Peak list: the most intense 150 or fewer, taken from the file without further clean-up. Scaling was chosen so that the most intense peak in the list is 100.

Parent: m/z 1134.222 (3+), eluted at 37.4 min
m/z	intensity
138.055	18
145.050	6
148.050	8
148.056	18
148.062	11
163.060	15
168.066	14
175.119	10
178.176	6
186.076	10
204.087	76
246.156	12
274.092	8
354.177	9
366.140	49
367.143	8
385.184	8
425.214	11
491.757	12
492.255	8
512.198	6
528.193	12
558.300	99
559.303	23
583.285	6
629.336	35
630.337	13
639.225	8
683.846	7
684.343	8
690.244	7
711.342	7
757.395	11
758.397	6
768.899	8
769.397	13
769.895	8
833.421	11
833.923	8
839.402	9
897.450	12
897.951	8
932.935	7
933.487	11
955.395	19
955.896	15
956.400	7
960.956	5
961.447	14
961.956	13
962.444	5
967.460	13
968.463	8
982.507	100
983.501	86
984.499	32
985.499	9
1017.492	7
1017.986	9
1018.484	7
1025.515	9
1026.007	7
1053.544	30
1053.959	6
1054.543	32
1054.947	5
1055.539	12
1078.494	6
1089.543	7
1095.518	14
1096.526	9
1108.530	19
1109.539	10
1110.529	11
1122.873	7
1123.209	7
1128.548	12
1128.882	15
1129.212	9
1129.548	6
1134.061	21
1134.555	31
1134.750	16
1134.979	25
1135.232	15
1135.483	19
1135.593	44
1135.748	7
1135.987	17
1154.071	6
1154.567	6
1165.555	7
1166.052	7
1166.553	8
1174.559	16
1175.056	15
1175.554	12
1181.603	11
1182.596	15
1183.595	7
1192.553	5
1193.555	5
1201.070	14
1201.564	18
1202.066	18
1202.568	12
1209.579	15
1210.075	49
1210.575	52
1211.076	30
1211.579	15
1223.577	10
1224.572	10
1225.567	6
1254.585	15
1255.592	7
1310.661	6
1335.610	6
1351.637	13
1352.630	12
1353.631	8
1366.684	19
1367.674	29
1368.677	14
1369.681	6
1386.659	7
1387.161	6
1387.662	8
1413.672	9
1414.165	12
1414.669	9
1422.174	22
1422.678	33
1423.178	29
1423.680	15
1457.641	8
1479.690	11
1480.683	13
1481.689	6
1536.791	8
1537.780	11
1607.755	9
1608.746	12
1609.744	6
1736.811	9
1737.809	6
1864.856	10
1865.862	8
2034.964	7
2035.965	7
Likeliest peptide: QPQTQQQQQQQQQQ[Deamidated]QGLGQQAPQQAPSQAR
Conf.: 0.25
Alternatives: QPQTQQQQQQQQQ[Deamidated]QQGLGQQAPQQAPSQAR (0.20); QPQTQQQQQQQQ[Deamidated]QQQGLGQQAPQQAPSQAR (0.15); QPQTQQQQQQQQQQQ[Deamidated]GLGQQAPQQAPSQAR (0.15); something unlisted (0.25)
Same sequence; the site is what is uncertain.
Measured neutral mass: 3399.644 Da
Marked peaks (first sequence): 982.507 y9 | 558.300 y5 | 629.336 y6 | 1054.543 y10 isotope | 1053.544 y10 | 559.303 y5 isotope | 1366.684 y13 | 1128.882 precursor-NH3+++ isotope | 1095.518 b9 | 769.397 y15++ isotope | 1480.683 b12 isotope | 1351.637 b11 | 630.337 y6 isotope | 967.460 b8 | 491.757 y9++ | 1352.630 b11 isotope | 1055.539 y10 2nd isotope | 1608.746 b13 isotope | 1128.548 precursor-NH3+++ | 897.450 y17++ | 246.156 y2 | 425.214 QQAP internal | 1181.603 y11 | 1479.690 b12 | 757.395 y7 | 1224.572 b10 isotope | 1223.577 b10 | 175.119 y1 | 1864.856 b15 | 1096.526 b9 isotope | 1736.811 b14 | 1025.515 y19++ | 839.402 b7 | 1607.755 b13 | 354.177 b3 | 1129.212 precursor-NH3+++ 2nd isotope | 1865.862 b15 isotope | 1353.631 b11 2nd isotope | 492.255 y9++ isotope | 769.895 y15++ 2nd isotope | 684.343 y13++ isotope | 768.899 y15++ | 968.463 b8 isotope | 385.184 QQQ internal | 1536.791 y15 | 897.951 y17++ isotope | 711.342 b6 | 683.846 y13++ | 1089.543 y20++ | 2035.965 b17 isotope | 2034.964 b17 | 1225.567 b10 2nd isotope | 1481.689 b12 2nd isotope | 1737.809 b14 isotope | 1609.744 b13 2nd isotope | 1129.548 precursor-NH3+++ 3rd isotope | 758.397 y7 isotope | 1078.494 b9-NH3 | 583.285 b5

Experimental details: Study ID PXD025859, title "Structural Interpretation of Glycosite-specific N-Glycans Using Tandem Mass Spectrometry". The study develops StrucGP, an algorithm for interpreting site-specific N-glycan structures on intact glycopeptides from tandem mass spectra. Intact glycopeptides from mouse brain, Drosophila cells and a mixture of four standard glycoproteins were analysed, using different combinations of desalting and enrichment columns and exoglycosidase digestions (sialidase, fucosidase, hexosaminidase, galactosidase) to validate the structure assignments. The enzyme used for digestion was trypsin. Mass spectrometer Orbitrap Fusion Lumos, fragmentation HCD.